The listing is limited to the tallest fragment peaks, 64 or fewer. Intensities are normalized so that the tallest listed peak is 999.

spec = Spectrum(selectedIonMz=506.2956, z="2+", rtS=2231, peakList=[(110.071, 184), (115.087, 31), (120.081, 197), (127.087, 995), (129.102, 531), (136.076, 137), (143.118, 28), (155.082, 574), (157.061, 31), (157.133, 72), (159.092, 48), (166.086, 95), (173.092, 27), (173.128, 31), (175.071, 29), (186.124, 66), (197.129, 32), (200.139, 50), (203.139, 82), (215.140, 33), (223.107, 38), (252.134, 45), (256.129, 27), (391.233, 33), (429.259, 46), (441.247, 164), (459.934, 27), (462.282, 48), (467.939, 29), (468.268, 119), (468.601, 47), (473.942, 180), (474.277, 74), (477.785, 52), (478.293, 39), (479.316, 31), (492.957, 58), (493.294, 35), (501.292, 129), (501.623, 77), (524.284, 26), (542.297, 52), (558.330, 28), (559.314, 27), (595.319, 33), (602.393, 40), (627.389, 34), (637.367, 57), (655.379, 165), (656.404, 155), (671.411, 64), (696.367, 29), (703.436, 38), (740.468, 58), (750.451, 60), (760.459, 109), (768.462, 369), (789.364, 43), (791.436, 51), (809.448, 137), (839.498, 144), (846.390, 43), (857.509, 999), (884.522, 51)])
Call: GPPGTGKTLLA (50%); or GPPGTGKTLIA (50%)
These differ only by I and L, which have the same mass.
Fragment matches (first sequence): 127.09 a2, 155.08 b2, 186.12 GK internal, 197.13 TL-H2O internal, 203.14 y2, 215.14 TL internal, 252.13 b3, 256.13 PGT internal, 429.26 y9^2, 441.25 PGTGK internal, 477.79 y10^2, 542.30 PGTGKT internal, 595.32 b7, 602.39 y6, 696.37 b8, 703.44 y7, 760.46 y8, 791.44 b9-H2O, 809.45 b9, 839.50 y9-H2O, 857.51 y9

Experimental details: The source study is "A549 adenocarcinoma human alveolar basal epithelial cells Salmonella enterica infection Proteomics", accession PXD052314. Organisms in this study: Escherichia coli and Homo sapiens. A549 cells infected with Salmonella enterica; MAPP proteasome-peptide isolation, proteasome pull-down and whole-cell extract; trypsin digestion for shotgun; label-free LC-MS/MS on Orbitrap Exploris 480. Experimental condition: strain: A549; material: cells. Protease digestion: not performed. Fragmentation was carried out by HCD, with Orbitrap Exploris 480 as the instrument.